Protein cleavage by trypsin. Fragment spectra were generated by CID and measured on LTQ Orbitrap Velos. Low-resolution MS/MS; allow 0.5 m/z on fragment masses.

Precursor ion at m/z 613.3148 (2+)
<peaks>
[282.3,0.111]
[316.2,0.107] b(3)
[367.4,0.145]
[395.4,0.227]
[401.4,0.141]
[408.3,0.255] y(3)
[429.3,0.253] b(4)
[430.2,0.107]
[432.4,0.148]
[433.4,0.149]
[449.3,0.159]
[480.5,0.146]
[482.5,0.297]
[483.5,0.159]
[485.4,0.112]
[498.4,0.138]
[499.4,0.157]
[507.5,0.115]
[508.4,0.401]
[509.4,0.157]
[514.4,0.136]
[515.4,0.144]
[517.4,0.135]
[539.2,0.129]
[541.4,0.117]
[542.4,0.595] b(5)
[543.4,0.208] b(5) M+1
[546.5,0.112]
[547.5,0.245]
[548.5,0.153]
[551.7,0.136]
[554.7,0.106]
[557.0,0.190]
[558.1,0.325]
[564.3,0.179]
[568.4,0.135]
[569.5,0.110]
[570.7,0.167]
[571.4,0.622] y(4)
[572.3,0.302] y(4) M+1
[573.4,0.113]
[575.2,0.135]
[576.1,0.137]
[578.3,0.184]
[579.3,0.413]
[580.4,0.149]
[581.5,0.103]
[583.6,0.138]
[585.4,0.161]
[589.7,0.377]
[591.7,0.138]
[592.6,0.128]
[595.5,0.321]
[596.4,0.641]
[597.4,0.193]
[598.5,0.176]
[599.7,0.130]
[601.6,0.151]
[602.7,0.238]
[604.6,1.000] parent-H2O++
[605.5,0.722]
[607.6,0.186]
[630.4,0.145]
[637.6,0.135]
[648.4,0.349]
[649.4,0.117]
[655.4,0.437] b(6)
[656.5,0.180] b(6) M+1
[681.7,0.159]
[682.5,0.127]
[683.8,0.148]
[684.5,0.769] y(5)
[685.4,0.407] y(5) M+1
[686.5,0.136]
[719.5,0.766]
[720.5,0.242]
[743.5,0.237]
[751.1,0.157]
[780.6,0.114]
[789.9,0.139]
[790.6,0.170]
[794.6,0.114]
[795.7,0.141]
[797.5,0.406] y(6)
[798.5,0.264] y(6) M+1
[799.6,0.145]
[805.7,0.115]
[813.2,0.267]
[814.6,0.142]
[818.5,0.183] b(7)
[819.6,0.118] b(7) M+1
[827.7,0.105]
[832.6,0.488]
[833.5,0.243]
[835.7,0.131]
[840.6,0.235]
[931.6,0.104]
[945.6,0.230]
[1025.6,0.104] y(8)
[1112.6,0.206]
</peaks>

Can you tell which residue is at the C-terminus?
Lysine, symbol K.

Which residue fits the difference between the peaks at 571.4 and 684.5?
The peaks are 113.1 apart, matching leucine or isoleucine (L/I) with residue mass 113.1.

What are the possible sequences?
AEDLILYC[Carbamidomethyl]TK - high